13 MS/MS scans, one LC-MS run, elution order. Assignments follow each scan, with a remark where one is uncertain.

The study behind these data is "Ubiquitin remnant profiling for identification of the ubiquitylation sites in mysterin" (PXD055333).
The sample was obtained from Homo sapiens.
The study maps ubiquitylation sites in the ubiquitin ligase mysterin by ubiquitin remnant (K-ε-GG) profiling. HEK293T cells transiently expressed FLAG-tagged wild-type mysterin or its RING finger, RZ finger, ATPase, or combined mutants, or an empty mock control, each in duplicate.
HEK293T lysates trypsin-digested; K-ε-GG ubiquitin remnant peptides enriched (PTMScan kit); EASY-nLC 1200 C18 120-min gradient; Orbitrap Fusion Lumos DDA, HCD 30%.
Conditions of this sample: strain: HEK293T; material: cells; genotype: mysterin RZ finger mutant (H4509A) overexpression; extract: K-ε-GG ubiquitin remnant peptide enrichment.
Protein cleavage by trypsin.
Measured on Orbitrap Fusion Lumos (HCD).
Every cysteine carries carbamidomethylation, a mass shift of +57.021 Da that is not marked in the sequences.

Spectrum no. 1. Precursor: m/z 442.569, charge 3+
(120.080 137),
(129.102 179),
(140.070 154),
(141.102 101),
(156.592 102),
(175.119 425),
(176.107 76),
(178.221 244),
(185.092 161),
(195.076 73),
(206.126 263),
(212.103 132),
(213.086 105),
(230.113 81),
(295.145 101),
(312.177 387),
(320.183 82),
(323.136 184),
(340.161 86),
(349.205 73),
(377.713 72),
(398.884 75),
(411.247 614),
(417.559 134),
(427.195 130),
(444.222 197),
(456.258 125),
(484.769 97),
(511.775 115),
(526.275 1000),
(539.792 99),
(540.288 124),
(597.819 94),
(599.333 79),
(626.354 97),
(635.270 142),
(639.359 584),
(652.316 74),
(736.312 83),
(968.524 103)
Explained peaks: y4 at 526.275; y3 at 411.247; y5 at 639.359; y1 at 175.119; y2 at 312.177; y3++ at 206.126; b2-H2O at 212.103; b4-H2O at 427.195; y8-NH3++ at 540.288; b2-NH3 at 213.086; y7 at 968.524; y2++ at 156.592; y8-H2O++ at 539.792; y7++ at 484.769; b3-H2O at 340.161; y5++ at 320.183; b2 at 230.113
Putative IDs:
- QTQSK(gg)IDVHR 99%

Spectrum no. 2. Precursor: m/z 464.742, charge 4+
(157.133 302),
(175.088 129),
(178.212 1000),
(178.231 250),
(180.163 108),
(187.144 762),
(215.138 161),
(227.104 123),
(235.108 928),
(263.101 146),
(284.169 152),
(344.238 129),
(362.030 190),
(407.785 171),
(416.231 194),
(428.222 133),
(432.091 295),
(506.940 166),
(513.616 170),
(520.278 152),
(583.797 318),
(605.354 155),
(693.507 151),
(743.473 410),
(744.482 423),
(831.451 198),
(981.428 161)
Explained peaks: a2 at 235.108; y7 at 831.451; y7++ at 416.231; y5 at 605.354; y2 at 284.169; b2 at 263.101
Putative IDs:
- DFTK(gg)QKYPEHAIHK 45%
- DFTKQK(gg)YPEHAIHK 45%
The fragments leave the site open.

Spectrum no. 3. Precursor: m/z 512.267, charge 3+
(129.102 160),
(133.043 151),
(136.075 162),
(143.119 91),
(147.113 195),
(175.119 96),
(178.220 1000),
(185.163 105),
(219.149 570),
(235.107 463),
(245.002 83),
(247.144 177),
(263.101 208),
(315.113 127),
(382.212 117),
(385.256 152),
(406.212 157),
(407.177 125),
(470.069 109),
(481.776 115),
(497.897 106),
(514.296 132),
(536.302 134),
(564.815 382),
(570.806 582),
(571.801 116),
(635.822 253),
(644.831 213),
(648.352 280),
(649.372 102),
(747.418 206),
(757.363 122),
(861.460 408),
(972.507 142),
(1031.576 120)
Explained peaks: a2 at 219.149; y6 at 861.460; y9++ at 564.815; y4 at 648.352; y10++ at 644.831; y5 at 747.418; y1 at 147.113; b2 at 247.144; y1-H2O at 129.102; y3 at 406.212; C(cam) immonium at 133.043; internal-CPG at 315.113; b3 at 407.177; y8 at 1031.576; internal-PGIN at 382.212
Putative IDs:
- FVCPGINVK(gg)CVK 99%

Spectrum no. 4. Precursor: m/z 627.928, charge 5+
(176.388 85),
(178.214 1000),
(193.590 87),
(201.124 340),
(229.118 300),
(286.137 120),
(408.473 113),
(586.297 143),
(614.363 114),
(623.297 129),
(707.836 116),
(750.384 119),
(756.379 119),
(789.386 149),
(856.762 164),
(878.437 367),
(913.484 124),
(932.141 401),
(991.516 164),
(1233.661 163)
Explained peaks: y24+++ at 932.141; y8 at 878.437; a2 at 201.124; b2 at 229.118; y9 at 991.516; y10 at 1233.661; internal-DIG at 286.137; y6 at 750.384
Putative IDs:
- IDIGAVYSHRPNQHNTVK(gg)LGAFQAQEK 60%

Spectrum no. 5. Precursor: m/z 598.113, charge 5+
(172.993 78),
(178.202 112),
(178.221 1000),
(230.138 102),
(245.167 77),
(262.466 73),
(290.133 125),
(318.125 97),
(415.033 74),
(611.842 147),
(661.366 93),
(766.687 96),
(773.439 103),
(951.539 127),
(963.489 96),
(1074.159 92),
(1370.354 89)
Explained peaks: y11++ at 611.842; a2 at 290.133; y7 at 773.439; b2 at 318.125; y12++ at 661.366
Putative IDs:
- MWLGDDVK(gg)SKDYIVALQHPVTTDIK 30%
- MWLGDDVKSK(gg)DYIVALQHPVTTDIK 30%
The fragments leave the site open.

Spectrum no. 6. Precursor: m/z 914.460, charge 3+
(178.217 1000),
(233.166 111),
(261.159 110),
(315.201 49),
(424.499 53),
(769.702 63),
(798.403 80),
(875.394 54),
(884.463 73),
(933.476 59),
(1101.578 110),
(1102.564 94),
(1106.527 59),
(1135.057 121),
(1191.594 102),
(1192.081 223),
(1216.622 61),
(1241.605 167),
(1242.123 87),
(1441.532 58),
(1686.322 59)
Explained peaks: a2 at 233.166; y9 at 1101.578; b2 at 261.159; y19++ at 1191.594; y12++ at 798.403; y10 at 1216.622
Putative IDs:
- IFVNGCWVGIHK(gg)DPEQLMNTLR 60%

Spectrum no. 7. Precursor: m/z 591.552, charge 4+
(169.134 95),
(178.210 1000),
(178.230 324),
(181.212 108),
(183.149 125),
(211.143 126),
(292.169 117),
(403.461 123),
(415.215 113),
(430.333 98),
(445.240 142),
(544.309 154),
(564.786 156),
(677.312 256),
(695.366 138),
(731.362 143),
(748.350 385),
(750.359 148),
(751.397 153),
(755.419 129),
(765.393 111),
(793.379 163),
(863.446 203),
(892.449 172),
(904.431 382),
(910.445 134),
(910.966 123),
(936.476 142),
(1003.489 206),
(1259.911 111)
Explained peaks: y6 at 748.350; y8 at 904.431; y5 at 677.312; y9 at 1003.489; b5 at 544.309; y12++ at 731.362; y15++ at 910.445; b7 at 755.419; y3 at 415.215; a2 at 169.134
Putative IDs:
- VPLFSPNFSEK(gg)VGVAFDHMK 90%

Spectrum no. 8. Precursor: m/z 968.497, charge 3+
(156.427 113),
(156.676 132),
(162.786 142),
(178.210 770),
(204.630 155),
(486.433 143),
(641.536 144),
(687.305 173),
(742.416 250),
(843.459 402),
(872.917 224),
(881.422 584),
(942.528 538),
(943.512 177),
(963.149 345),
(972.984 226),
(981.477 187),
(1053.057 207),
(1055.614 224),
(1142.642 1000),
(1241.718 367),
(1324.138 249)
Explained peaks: y10 at 1142.642; b13++ at 881.422; y8 at 942.528; y7 at 843.459; y11 at 1241.718; y6 at 742.416; b15-NH3++ at 972.984; b13-NH3++ at 872.917; y9 at 1055.614; b15++ at 981.477; b5 at 687.305
Putative IDs:
- KQDEWIKFDDDK(gg)VSIVTPEDILR 65%
- KQDEWIK(gg)FDDDKVSIVTPEDILR 15%
- K(gg)QDEWIKFDDDKVSIVTPEDILR 5%
The fragments leave the site open.

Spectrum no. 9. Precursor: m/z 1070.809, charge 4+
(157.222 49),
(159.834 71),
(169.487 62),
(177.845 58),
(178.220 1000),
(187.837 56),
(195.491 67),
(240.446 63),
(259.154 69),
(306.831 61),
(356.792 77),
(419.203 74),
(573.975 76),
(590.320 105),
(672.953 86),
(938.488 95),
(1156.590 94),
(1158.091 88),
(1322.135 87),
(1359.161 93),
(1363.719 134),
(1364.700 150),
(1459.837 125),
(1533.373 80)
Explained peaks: y13 at 1363.719; y11++ at 590.320; b16++ at 938.488; b20++ at 1156.590; y5++ at 259.154
Putative IDs:
- FVHK(gg)EGLMVGHQPSTLPPELPSGPPGLPSPPLPEEALGTR 60%

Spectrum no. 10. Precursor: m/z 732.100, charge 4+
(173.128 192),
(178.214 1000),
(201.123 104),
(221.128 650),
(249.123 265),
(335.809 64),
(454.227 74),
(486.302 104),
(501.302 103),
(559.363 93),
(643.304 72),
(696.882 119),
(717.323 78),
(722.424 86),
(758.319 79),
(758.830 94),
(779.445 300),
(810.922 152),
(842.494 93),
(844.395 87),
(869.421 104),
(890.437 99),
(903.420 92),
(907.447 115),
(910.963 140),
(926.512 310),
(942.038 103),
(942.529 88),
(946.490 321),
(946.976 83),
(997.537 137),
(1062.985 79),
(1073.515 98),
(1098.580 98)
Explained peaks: a2 at 221.128; y7 at 926.512; y6 at 779.445; b2 at 249.123; y8 at 997.537; y9 at 1098.580; y4 at 559.363; y5 at 722.424
Putative IDs:
- TFFPEYTHQLFGDDETAFGYK(gg)GLK 85%

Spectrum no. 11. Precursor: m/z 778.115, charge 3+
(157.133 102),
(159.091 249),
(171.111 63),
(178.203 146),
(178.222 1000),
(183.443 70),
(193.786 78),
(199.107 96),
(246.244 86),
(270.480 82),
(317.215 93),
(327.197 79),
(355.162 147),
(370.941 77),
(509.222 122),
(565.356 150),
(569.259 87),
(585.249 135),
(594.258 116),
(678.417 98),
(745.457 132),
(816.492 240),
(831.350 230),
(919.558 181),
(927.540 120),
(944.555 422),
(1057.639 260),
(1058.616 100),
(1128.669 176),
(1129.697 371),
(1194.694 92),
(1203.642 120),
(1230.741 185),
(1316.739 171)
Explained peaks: y10 at 1129.697; y11 at 1230.741; y8 at 919.558; y10++ at 565.356; b11 at 1203.642; a2 at 157.133; y6 at 678.417
Putative IDs:
- AISAK(gg)GM(ox)TLVTPLQLLLFASK 60%

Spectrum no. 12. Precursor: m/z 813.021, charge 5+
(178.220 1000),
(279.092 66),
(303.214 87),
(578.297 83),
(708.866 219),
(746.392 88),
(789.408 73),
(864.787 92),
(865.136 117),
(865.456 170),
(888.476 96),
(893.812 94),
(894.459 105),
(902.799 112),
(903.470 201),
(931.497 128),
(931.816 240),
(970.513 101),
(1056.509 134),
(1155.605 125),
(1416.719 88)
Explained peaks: y23+++ at 931.816; y12++ at 708.866; b9 at 1056.509; y22+++ at 902.799; y12 at 1416.719; y2 at 303.214; b10++ at 578.297
Putative IDs:
- NNWEKEIAAVISPELEHLDK(gg)TLPTMNNLISQDKR 55%

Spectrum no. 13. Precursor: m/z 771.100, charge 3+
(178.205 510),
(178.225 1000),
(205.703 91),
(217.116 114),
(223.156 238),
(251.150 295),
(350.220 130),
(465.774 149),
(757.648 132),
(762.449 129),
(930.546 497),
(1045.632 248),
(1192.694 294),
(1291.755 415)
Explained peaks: y8 at 930.546; y8++ at 465.774; y6 at 762.449
Putative IDs:
- AMGPK(gg)ITLNDLIPAFQNLLK 60%